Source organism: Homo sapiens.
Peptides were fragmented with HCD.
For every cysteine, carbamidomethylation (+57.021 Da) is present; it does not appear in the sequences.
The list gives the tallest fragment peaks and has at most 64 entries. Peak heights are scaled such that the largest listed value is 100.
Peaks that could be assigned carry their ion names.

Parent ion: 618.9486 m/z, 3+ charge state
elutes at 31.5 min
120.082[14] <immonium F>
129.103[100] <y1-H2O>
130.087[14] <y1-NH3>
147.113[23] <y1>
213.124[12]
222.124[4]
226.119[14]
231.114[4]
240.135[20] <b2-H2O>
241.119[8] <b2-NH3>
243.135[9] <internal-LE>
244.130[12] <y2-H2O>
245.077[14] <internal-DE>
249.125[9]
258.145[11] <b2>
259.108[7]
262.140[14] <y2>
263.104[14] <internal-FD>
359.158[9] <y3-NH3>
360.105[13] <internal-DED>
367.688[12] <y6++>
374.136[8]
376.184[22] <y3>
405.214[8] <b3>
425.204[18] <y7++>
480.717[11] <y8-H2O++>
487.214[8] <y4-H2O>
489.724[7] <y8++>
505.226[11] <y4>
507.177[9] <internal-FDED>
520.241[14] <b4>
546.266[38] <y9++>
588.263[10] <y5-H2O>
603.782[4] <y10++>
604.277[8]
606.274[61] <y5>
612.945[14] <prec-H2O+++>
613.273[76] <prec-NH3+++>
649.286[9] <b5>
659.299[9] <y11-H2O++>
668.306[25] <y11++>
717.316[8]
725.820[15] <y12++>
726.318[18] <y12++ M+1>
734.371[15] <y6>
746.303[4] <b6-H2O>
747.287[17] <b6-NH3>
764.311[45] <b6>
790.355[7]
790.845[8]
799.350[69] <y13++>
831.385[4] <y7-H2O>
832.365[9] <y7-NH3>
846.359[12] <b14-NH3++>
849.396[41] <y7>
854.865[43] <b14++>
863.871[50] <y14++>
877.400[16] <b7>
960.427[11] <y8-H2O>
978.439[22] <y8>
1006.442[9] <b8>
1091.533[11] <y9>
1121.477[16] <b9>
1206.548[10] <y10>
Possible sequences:
#1 KEFDEDLEDKTENDK	almost certain, 99%
Modified residues: none | Elemental formula: C77H119N19O34 | Calculated monoisotopic mass: 1853.8167 Da | Precursor error: +3.9 ppm | Bonds covered: 14 of 14 | Species: Homo sapiens | Residues the ladder does not order: none